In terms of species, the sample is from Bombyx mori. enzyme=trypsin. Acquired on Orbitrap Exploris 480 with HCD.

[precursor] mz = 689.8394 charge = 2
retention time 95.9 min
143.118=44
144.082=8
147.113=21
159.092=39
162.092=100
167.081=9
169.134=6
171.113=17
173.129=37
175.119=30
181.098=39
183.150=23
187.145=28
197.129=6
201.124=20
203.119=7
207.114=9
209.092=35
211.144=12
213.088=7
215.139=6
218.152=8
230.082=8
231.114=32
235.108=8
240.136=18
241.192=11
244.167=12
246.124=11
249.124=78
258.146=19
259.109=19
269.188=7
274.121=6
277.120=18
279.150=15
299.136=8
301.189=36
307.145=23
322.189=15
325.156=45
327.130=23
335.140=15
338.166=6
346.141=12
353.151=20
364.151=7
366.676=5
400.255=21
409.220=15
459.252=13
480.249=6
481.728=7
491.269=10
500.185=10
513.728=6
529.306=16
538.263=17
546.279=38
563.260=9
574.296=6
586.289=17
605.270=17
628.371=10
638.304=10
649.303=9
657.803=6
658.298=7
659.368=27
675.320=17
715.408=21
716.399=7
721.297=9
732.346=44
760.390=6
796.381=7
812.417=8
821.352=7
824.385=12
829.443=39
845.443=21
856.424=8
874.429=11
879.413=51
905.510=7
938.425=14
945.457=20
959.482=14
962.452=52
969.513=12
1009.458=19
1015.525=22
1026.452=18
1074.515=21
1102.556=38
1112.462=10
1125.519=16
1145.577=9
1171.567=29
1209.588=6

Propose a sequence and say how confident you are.
[Gln->pyro-Glu]-QPPNNWLSHFR, probability 99%

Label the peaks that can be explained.
a(2) 181.098
Imm-W 159.092
y(4) 546.279
b(2) 209.092
y(1) 175.119
y(5) 659.368
y(6) 845.443
y(2) 322.189
y(7) 959.482
y(3) 459.252
y(7)^2+ 480.249

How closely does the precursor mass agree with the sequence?
Since the calculated m/z is 689.8362, the error works out to +4.7 ppm.

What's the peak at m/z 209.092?
Peak at m/z 209.092, assigned b(2): the first 2 residues (QP), charge 1+.

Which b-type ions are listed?
b2.